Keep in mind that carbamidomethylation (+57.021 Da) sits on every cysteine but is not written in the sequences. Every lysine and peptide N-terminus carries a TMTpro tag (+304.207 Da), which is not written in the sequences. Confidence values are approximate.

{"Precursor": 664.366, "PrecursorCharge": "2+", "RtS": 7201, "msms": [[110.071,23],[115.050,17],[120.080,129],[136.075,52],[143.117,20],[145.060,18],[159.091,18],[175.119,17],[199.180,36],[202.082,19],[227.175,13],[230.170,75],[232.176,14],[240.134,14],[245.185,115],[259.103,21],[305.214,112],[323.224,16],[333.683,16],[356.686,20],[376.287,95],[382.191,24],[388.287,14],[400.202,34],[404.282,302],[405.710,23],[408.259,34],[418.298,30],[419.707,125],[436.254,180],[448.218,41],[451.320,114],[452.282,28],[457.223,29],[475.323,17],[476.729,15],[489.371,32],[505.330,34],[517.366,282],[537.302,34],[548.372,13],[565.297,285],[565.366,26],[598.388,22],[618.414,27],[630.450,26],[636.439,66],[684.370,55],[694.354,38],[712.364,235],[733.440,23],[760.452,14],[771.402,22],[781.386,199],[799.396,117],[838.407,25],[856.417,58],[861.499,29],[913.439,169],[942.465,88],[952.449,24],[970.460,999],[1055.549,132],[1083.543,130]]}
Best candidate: MEFSGGGLLL
Match confidence: confident, 99%
Runners-up: none in contention
Modifications: only the fixed ones; Formula: C54[13C]7H99N11[15N]2O17S; Theoretical neutral mass: 1326.7178 Da; Bond coverage: 8 of 9; Protein match: ER membrane protein complex subunit 4 (Emc4, Q9CZX9); Neutral mass: 1326.717 Da
Peak identities: internal GG (115.050), imm. F (120.080), internal SG (145.060), internal SGG (202.082), y2-18 (227.175), y2 (245.185), internal SGGG (259.103), cleaved tag (305.214), a1 (408.259), b1 (436.254), a2 (537.302), b2 (565.297), a3 (684.370), b3-18 (694.354), b3 (712.364), a4 (771.402), b4-18 (781.386), b4 (799.396), b5-18 (838.407), b5 (856.417), b6 (913.439), a7 (942.465), b7-18 (952.449), b7 (970.460), a8 (1055.549), b8 (1083.543)

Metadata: The sample is from Mus musculus. Digested with trypsin. The instrument in this experiment was Orbitrap Fusion Lumos.